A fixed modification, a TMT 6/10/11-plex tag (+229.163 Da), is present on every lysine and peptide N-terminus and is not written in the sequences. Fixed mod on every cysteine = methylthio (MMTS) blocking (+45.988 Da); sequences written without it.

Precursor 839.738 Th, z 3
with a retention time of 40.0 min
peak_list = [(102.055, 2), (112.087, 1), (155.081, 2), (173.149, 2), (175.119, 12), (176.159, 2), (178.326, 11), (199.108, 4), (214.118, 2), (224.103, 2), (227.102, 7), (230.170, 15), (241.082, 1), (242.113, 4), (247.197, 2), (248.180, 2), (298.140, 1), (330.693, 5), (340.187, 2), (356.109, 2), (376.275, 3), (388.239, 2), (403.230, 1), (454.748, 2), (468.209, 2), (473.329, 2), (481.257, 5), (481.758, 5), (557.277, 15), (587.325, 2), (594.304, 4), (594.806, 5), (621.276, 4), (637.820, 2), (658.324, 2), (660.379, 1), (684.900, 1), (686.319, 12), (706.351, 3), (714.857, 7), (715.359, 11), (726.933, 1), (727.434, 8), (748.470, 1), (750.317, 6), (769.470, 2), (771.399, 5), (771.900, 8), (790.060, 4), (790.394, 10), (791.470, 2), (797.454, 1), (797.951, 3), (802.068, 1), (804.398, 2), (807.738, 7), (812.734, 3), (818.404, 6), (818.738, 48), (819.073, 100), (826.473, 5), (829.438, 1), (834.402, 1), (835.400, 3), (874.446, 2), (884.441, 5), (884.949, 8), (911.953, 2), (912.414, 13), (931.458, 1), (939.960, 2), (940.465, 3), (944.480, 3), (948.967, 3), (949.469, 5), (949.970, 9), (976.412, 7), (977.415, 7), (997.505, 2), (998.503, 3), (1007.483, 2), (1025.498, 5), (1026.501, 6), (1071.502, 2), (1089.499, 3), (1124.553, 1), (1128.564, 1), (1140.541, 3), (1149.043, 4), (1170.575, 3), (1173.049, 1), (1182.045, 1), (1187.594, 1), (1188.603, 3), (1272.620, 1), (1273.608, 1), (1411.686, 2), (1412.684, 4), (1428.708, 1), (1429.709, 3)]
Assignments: 175.119 [y1 +R]; 403.230 [y3 +VE]; 660.379 [y5 +TR]; 330.693 [y5++]; 481.257 [y8++ +ATE]; 1187.594 [y10 +PE]; 594.304 [y10++]; 637.820 [y11++ +S]; 1428.708 [y13 +PG]; 714.857 [y13++]; 771.399 [y14++ +L]; 884.441 [y16++ +PE]; 948.967 [y17++ +E]; 621.276 [b3 +M[+15.9949]Q[+0.9840]D]; 750.317 [b4 +E]; 976.412 [b6 +PE]; 1089.499 [b7 +L]; 944.480 [y8-NH3]; 1170.575 [y10-NH3]; 1411.686 [y13-NH3]; 706.351 [y13-NH3++]; 939.960 [y17-H2O++]; 557.277 [b3-CH4SO]; 686.319 [b4-CH4SO]; 912.414 [b6-CH4SO]; 1025.498 [b7-CH4SO]; 818.404 [precursor-CH4SO+++]; 102.055 [imm E]; 112.087 [imm R-NH3]; 230.170 [intact tag]; 481.758 [y8++ isotope]; 594.806 [y10++ isotope]; 715.359 [y13++ isotope]; 771.900 [y14++ isotope]; 884.949 [y16++ isotope]; 940.465 [y17-H2O++ isotope]; 949.469 [y17++ isotope]; 949.970 [y17++ 2nd isotope]; 977.415 [b6 isotope]; 1026.501 [b7-CH4SO isotope]; 1412.684 [y13-NH3 isotope]
Match: M[+15.9949]Q[+0.9840]DEPELPGSPEATETRVER (confidence 0.95)
Molecular formula: C101[13C]4H170N27[15N]O41S; Monoisotopic mass: 2516.1904 Da; Bond coverage: 10 of 19; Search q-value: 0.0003; Protein: Junctional sarcoplasmic reticulum protein 1 (Jsrp1, Q3MI48); Protein's organism: Mus musculus; Order taken from the database: M1-D3, P5-E6, P8-G9, P11-E12, A13-E15, T16-R17, V18-E19

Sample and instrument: The sample comes from Mus musculus. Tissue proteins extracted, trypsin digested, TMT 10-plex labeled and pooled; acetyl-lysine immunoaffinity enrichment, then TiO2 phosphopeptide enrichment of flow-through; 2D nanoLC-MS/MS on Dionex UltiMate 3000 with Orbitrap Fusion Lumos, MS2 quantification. Sample details: strain: C57BL/6J; material: quadriceps muscle; extract: TiO2 phosphopeptide enrichment (acetyl-lysine flow-through); sex: male; mixed groups: young, aged, aged + Corylin, pooled reference. Enzyme used for proteolysis: trypsin. For these measurements the instrument was Orbitrap Fusion Lumos.